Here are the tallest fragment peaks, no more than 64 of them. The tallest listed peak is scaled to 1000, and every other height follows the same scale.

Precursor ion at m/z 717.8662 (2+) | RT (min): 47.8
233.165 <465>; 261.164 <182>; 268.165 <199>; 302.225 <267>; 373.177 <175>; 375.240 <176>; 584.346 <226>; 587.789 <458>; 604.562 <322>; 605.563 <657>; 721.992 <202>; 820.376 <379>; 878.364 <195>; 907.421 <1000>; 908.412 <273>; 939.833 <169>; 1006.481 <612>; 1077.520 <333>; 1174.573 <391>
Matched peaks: y2 +K(+72.02)R = 375.240; y6 = 820.376; y7 +S = 907.421; y8 +V = 1006.481; y9 +A = 1077.520; y10 +P = 1174.573; y10^2 = 587.789; b2 +FL = 261.164; a2 = 233.165; PAV internal = 268.165
Interpretation: FLPAVSDENSK(+72.02)R
Confidence: 70%
Neutral mass: 1433.718 Da

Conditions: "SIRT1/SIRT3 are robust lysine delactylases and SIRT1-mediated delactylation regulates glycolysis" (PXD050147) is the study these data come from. Sample species: Homo sapiens. Experimental condition: strain: HepG2; material: cells; health: hepatoblastoma; genotype: SIRT1 knockout; extract: lysine lactylation peptide enrichment (pan anti-Kla). Enzyme used for proteolysis: trypsin. Instrument used: Q Exactive HF. Fragmentation used: HCD.